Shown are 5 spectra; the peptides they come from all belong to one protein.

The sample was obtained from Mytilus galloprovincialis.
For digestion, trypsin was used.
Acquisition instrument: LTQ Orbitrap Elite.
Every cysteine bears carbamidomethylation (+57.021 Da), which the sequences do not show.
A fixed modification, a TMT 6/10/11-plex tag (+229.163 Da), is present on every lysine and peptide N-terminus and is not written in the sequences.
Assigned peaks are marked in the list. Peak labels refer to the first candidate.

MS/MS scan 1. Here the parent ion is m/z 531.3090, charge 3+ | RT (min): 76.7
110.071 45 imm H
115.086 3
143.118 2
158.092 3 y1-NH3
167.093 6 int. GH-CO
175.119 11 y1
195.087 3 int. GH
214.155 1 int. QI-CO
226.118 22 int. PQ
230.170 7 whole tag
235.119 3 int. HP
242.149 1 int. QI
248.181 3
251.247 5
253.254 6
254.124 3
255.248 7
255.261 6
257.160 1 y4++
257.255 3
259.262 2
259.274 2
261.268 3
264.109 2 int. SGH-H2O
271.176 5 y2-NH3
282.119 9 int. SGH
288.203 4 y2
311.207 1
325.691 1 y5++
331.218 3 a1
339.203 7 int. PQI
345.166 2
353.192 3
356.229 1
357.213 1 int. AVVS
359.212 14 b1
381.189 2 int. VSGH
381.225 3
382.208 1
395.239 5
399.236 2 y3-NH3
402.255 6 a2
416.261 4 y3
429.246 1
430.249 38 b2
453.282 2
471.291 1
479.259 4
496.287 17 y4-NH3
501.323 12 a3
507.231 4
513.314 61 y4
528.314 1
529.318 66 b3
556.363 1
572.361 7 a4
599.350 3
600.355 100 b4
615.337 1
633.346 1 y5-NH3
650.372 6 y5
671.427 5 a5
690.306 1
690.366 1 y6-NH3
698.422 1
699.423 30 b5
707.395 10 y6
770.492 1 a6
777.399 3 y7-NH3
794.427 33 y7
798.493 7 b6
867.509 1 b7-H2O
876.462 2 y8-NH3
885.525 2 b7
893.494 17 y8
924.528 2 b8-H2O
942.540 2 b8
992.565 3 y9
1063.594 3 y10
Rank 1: EAVAVVSGHPQIR (prob. 99%)

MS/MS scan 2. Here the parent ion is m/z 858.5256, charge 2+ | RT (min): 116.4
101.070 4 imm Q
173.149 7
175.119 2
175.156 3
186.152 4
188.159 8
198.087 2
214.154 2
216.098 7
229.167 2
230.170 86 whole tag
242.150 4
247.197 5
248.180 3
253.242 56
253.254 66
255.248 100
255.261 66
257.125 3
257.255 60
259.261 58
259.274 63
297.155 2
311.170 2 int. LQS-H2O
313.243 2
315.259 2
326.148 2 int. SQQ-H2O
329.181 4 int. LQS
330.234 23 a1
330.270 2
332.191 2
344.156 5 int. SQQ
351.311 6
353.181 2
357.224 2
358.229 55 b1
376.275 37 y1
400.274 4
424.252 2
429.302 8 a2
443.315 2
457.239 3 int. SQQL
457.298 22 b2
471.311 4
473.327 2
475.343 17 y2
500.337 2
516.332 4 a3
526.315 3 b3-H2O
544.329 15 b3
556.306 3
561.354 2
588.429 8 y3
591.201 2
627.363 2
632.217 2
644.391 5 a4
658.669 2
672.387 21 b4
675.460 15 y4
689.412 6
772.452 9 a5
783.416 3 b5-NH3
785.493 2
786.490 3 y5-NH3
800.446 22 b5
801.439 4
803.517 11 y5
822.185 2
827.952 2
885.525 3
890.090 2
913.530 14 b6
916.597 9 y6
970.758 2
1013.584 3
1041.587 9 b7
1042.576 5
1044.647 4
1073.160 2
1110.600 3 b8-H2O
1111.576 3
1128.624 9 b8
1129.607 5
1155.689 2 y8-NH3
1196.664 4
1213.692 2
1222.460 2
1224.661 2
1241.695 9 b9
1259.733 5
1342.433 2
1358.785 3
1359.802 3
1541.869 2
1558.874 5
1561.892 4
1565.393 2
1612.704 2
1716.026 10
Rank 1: QVSQQLQSLVK (prob. 99%)

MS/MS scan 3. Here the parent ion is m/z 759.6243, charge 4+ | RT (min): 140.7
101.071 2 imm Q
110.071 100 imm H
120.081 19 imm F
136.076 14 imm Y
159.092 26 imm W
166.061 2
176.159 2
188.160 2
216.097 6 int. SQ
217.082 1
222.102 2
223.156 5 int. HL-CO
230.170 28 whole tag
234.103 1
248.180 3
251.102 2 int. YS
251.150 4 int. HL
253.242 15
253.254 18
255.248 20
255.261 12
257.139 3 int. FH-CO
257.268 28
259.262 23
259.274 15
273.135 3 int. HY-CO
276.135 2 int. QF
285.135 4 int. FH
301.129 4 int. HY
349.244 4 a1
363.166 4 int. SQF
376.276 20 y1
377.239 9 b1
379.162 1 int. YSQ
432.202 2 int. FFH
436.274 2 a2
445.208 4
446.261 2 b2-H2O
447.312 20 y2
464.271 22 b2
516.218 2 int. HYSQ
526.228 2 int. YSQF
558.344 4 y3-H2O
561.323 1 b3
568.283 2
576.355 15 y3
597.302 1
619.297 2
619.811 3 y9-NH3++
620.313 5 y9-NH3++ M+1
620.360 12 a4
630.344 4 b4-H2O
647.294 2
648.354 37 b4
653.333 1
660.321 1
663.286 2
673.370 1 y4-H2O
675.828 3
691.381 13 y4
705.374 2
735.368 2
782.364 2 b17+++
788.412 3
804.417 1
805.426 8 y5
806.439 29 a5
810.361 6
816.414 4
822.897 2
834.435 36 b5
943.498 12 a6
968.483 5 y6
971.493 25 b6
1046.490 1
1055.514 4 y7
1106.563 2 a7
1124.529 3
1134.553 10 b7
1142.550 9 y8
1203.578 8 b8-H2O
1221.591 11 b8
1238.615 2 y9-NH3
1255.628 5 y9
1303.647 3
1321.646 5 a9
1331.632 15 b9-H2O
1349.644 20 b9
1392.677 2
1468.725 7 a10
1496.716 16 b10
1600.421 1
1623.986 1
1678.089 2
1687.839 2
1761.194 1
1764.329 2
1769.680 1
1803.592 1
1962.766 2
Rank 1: FSPSWHYSQFFHLSSYNDEAK (prob. 99%)

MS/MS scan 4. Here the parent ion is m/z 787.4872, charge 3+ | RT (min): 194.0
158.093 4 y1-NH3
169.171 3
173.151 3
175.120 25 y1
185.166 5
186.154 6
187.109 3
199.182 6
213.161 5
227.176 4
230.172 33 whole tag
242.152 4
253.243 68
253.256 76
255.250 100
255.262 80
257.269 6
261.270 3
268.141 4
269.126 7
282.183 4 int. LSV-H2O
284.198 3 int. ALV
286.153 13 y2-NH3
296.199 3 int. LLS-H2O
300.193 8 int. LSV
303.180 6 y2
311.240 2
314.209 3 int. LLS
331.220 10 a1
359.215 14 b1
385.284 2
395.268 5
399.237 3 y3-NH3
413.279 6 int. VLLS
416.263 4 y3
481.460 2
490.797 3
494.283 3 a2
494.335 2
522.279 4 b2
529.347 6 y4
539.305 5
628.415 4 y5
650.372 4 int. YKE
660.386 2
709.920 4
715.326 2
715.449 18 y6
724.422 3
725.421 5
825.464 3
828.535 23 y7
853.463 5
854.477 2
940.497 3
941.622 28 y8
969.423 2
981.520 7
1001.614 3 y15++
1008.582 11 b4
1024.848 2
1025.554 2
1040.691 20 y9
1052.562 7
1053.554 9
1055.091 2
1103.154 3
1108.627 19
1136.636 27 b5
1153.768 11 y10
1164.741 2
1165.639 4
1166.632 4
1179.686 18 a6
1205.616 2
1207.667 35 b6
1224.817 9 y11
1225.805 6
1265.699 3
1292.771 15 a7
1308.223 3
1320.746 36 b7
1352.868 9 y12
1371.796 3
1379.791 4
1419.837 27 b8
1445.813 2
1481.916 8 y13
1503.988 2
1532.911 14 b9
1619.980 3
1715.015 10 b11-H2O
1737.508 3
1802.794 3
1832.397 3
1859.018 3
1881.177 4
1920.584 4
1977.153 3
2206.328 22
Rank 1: EYKEQALVLLSVLIQR (prob. 99%)

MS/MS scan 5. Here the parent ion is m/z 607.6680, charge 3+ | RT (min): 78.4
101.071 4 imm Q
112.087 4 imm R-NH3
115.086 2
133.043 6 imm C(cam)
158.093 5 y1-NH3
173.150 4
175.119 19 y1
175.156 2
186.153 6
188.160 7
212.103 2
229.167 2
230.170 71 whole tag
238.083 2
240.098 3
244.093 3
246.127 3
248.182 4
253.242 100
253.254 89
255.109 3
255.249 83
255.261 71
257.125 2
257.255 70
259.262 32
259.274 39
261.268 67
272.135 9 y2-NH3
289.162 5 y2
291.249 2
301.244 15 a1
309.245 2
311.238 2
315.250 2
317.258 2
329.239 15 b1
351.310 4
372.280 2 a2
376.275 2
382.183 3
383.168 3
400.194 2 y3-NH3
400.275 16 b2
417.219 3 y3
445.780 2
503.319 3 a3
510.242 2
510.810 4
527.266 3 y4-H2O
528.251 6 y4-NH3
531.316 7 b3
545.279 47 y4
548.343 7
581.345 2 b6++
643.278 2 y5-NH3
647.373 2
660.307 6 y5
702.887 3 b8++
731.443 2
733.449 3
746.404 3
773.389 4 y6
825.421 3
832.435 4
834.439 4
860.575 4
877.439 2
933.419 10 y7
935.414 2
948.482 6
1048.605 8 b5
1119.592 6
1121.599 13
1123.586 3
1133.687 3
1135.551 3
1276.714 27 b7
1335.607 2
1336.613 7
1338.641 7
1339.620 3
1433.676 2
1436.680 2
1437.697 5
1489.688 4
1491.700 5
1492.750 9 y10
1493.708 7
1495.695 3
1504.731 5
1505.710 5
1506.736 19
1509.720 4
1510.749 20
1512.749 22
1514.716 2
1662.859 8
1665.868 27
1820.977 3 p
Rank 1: VAMKCLDQQNR (prob. 99%)

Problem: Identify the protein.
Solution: Vitellogenin (MGAL_10B083961, A0A8B6F3S5).